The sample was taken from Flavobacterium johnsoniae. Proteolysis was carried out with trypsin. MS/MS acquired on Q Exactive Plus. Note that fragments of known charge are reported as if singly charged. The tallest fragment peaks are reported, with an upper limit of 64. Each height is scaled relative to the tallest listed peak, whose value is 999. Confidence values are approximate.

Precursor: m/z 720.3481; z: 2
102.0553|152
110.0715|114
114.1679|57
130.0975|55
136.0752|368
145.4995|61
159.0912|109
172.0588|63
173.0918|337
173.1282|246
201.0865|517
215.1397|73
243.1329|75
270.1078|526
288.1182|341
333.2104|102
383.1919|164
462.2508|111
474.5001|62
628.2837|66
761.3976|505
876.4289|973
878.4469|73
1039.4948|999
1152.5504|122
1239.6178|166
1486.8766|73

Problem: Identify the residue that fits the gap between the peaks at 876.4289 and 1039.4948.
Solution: The separation is 163.0659, consistent with tyrosine (Y) at residue mass 163.0633.

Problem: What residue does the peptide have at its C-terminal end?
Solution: Residue: lysine (K).

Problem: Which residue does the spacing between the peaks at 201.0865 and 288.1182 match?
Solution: Here the gap is 87.0317, a match for serine (S) with its residue mass of 87.0320.

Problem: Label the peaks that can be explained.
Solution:
ion	m/z
imm(E)	102.0553
imm(Y)	136.0752
a2	173.0918
b2	201.0865
b3-H2O	270.1078
b3	288.1182
y3	333.2104
b4-H2O	383.1919
y4	462.2508
y7	761.3976
y8	876.4289
y9	1039.4948
y11	1239.6178

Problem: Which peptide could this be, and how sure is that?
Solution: AESLYN(deam)ALDESVK
Match probability: 0.99
Other candidates: n/a

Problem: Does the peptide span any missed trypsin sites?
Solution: No missed sites.

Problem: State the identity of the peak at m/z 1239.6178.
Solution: You are looking at y11 at m/z 1239.6178, which corresponds to the last 11 residues (SLYNALDESVK), charge 1+.

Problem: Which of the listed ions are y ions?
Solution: y3, y4, y7, y8, y9 and y11.

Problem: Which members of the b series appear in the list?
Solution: b2 and b3.